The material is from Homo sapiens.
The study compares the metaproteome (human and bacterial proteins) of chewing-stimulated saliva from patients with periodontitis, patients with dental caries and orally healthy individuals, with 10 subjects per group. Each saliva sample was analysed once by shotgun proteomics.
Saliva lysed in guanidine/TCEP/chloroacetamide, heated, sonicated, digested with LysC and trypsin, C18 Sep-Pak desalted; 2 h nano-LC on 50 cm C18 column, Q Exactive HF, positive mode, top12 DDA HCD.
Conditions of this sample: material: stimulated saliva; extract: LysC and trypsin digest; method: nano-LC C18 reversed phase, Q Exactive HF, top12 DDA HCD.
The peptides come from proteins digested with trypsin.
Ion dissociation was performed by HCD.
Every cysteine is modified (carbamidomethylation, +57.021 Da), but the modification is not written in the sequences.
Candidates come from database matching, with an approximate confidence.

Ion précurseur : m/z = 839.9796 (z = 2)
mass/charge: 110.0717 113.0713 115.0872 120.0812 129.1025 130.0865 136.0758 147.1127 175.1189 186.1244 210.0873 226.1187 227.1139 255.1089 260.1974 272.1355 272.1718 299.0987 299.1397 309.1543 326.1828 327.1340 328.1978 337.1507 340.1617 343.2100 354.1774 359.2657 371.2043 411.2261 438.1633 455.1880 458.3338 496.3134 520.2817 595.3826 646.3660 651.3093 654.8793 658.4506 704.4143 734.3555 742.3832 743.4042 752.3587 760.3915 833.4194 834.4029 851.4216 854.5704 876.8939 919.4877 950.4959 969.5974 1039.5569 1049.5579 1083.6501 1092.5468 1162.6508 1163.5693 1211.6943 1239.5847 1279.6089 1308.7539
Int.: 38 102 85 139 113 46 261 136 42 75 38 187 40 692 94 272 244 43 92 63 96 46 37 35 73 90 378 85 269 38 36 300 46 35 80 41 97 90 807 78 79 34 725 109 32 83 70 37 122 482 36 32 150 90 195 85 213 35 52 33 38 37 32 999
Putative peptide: R[Deamidated]NVPQNDPVTVVVLK (very strong, 99%)
PTMs: citrullination on R1
Calculated mass: 1677.9414 Da
Share of listed intensity explained: 62%
Cleavages seen: 11 of 14
Source protein: Myeloid cell nuclear differentiation antigen (MNDA, P41218)
Protein's organism: Homo sapiens
Residues the ladder does not order: R1-N2, P8-V9, T10-V11
Labelled peaks: {"y1": 147.1127, "y2": 260.1974, "y3": 359.2657, "y4": 458.3338, "y6": 658.4506, "y8": 854.5704, "y9": 969.5974, "y10": 1083.6501, "y11": 1211.6943, "y12": 1308.7539, "y12++": 654.8793, "y13++": 704.4143, "b2": 272.1355, "b3": 371.2043, "y1-H2O": 129.1025, "y1-NH3": 130.0865, "y12-NH3++": 646.3660, "b2-NH3": 255.1089, "b3-NH3": 354.1774, "a3": 343.2100, "PQ internal": 226.1187, "PQN internal": 340.1617, "PQND internal": 455.1880, "PVTVV internal": 496.3134, "PVTVVV internal": 595.3826, "PQNDPV internal": 651.3093}